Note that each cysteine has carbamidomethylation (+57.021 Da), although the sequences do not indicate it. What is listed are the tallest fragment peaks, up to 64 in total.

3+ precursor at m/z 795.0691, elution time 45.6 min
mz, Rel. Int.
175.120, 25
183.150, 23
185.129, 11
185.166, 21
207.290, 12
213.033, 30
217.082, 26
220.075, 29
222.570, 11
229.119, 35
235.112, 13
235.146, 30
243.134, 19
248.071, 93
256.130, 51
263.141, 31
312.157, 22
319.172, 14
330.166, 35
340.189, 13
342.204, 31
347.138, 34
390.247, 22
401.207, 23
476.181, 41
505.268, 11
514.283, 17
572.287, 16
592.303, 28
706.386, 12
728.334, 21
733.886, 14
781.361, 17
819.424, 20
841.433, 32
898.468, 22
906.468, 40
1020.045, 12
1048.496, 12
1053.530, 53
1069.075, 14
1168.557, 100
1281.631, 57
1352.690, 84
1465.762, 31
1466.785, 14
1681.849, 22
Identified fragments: y1 = 175.120; int LA = 185.129; int SE = 217.082; a2 = 220.075; int VE = 229.119; int EL = 243.134; b2 = 248.071; int ISE-H2O = 312.157; int ISE = 330.166; int VEL = 342.204; b3 = 347.138; y3 = 390.247; y7-H2O^2 = 401.207; b4 = 476.181; y4 = 505.268; y5 = 592.303; y7 = 819.424; y15^2 = 841.433; y8 = 906.468; y9 = 1053.530; y10 = 1168.557; y11 = 1281.631; y12 = 1352.690; y13 = 1465.762; y15 = 1681.849
Proposed peptide: SCVELISELALDFSNLSDSKR, confident, 99%
Elemental formula: C101H167N27O37S; Theoretical neutral mass: 2382.1737 Da; Precursor mass error: +4.9 ppm; Backbone bonds with an ion: 15 of 20; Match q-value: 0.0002; Observed mass: 2382.185 Da

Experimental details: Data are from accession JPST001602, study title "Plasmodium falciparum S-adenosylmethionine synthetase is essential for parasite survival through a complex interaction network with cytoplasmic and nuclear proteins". Experimental condition: organism: Plasmodium falciparum; strain: NF54; extract: streptavidin pull-down of biotinylated proteins; method: nanoLC-MS/MS Orbitrap Exploris 480 DDA positive mode. Digest: trypsin. Ions fragmented via HCD.